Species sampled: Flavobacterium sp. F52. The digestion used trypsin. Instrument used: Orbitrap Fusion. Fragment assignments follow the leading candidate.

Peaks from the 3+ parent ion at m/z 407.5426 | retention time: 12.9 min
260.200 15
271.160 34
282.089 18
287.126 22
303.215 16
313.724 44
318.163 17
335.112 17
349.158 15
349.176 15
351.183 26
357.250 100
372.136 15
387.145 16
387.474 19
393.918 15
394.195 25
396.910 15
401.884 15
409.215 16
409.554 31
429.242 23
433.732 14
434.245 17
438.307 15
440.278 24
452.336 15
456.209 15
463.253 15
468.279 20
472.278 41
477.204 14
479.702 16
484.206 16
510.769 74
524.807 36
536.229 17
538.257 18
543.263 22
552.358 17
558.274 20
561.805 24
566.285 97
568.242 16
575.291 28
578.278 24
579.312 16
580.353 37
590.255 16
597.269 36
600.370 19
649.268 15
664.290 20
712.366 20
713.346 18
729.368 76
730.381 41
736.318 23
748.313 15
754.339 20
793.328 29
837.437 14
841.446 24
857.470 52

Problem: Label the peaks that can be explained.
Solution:
260.200 y2
357.250 y3
729.368 y6
857.470 y7
429.242 y7^2+
510.769 y8^2+
575.291 y9^2+
736.318 b6
468.279 y4-17
566.285 y9-18^2+
590.255 b5-17

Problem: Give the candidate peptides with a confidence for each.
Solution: AEYKDEQPLK [99%]